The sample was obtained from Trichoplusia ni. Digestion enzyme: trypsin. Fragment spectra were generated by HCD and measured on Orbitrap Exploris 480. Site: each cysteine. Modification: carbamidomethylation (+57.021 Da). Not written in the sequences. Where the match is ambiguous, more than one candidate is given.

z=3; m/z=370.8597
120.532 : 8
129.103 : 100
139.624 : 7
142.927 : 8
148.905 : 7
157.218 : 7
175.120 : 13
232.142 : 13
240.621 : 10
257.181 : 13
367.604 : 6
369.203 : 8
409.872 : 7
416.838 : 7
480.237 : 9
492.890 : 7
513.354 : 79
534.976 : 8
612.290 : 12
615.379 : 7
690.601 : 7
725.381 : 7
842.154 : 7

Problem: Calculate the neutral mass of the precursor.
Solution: 1109.557 Da = 3 × (m/z − 1.00728).

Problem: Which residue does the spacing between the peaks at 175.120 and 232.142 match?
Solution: Taking the difference yields 57.022, in agreement with glycine (G), residue mass 57.021.

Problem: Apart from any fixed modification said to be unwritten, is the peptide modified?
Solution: No modifications to list.

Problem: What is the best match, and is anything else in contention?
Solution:
* KQEIDQHGR (prob. 99%)

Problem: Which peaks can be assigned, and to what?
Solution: {"y2": 232.14, "y1": 175.12, "y5": 612.29, "y4-NH3++": 240.62, "y4-NH3": 480.24, "y3": 369.20, "y6": 725.38}